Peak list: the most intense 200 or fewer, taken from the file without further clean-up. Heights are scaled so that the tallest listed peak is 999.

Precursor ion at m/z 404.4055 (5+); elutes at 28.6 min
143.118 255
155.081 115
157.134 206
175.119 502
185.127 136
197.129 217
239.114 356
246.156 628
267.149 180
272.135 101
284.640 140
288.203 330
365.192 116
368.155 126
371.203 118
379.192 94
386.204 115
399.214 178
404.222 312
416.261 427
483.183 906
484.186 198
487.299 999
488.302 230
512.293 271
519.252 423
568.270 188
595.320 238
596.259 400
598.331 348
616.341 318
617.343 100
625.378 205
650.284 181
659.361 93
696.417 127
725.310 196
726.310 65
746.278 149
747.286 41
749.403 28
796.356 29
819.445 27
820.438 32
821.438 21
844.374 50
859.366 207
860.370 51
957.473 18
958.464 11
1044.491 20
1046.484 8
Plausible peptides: {"QIVRDPGAHSLGHMGTDAR": "90%"}
Molecular formula: C83H136N30O27S | Calculated mass: 2016.9912 Da | Mass error: -0.0 ppm | Matched intensity: 19% | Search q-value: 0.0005 | Protein: Transcription factor 20 (Tcf20, Q9EPQ8) | Position in protein: 904-922 | Species: Mus musculus | Precursor neutral mass: 2016.991 Da | Stretches of unproven order: Q1-H9, S10-L11, G12-M14, G15-D17
Fragment matches: {"175.119": "y1", "246.156": "y2", "519.252": "y5", "844.374": "y8", "1044.491": "y10", "595.320": "b5-NH3", "819.445": "b8-H2O", "820.438": "b8-NH3", "371.203": "internal-VRD", "821.438": "b8-NH3 iso1"}
Apparently also in the isolation window: THEDIEAQIR, charge 3, m/z 404.54; its peaks: b2 239.114, y2 288.203, b3 368.155, y3 416.261, b4 483.183, y4 487.299, y5 616.341, b6 725.310

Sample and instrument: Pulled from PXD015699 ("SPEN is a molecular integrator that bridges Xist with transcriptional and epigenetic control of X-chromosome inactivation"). The biological material was derived from Mus musculus. Conditions of this sample: material: nuclear extract; extract: GFP-trap immunoprecipitate. Digestion of the proteins employed trypsin. Recorded with HCD fragmentation (instrument: Q Exactive HF-X).